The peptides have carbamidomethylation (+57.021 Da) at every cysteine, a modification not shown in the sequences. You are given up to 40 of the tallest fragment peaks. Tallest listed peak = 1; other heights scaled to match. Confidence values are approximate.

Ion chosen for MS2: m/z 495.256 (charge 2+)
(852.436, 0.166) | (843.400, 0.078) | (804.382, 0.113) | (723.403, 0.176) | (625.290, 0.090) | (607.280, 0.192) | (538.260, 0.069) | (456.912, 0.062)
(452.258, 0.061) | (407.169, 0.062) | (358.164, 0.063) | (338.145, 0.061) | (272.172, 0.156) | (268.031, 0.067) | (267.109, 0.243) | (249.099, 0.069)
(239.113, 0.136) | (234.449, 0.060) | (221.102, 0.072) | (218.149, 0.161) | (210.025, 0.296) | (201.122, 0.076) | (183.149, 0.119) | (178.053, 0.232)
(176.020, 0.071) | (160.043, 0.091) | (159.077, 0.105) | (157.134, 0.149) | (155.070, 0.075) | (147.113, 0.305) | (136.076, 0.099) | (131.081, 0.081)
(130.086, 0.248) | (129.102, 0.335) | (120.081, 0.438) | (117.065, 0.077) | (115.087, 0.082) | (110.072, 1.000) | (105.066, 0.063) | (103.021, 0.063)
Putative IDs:
- HEASLSFAK (0.99)
Share of listed intensity explained: 66%; Bonds covered: 7 of 8; Measured neutral mass: 988.497 Da
Fragment assignments: immonium H = 110.072; immonium F = 120.081; y_1-H2O = 129.102; y_1 = 147.113; y_1-NH3 = 130.086; b_2 = 267.109; b_6-H2O = 607.280; y_7 = 723.403; y_8 = 852.436; y_2 = 218.149; a_2 = 239.113; int. AS = 159.077; b_6 = 625.290; int. AS-CO = 131.081; b_8 = 843.400; y_2-NH3 = 201.122; b_2-H2O = 249.099; b_5 = 538.260; b_4-H2O = 407.169; b_3 = 338.145

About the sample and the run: The digesting enzyme was trypsin. Fragmentation by HCD; spectra measured on Q Exactive.